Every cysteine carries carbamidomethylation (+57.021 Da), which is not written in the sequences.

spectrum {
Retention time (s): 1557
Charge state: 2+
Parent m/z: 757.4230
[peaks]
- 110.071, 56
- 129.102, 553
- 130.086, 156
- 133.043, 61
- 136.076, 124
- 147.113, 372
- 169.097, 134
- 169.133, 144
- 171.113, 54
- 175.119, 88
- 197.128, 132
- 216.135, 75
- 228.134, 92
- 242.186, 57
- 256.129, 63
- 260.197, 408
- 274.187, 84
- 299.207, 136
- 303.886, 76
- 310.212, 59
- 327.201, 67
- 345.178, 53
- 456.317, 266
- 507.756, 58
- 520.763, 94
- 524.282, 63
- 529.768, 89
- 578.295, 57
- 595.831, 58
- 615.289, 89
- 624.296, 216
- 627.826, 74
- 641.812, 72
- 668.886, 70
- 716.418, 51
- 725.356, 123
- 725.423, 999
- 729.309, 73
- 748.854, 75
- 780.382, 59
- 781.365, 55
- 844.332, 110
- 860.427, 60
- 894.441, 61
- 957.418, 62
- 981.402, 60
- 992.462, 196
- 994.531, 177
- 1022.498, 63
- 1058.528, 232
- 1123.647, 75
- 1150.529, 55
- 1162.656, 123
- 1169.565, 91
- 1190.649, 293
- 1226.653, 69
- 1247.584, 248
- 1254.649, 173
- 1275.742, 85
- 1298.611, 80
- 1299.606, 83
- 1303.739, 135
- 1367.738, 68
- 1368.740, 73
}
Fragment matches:
y1 +K 147.113
y2 +I 260.197
y4 +PV 456.317
b2 +IG 171.113
b3 +G 228.134
b4 +V 327.201
b8 860.427
b10 +PT 1058.528
b10 2+ 529.768
b11 2+ +P 578.295
b12 +V 1254.649
b12 2+ 627.826
b13 +I 1367.738
y1-H2O 129.102
y1-NH3 130.086
y2-H2O 242.186
y10-CH4SO 1123.647
b10-CH4SO 994.531
b10-H2O 2+ 520.763
b12-CH4SO 1190.649
b13-CH4SO 1303.739
a4 299.207
a12 1226.653
parent-CH4SO 2+ 725.423
internal PVI 310.212
b13 M+1 1368.740
Sequences that fit:
- IGGVTERM[Oxidation]PTPVIK	0.99
Modified residues: oxidation on M8
Calculated mass: 1512.8334 Da
Precursor mass error: -1.3 ppm
Species: Homo sapiens
Measured neutral mass: 1512.831 Da
Order not fixed by the main ion series: I1-G2, T5-M8, P9-T10

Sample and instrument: The sample was sourced from Homo sapiens. Experimental condition: material: right atrium biopsy; clinical group: mitral valve regurgitation; fraction: 1. Peptides were generated by digestion with trypsin. Mass spectrometer: Q Exactive. Fragmentation method: HCD.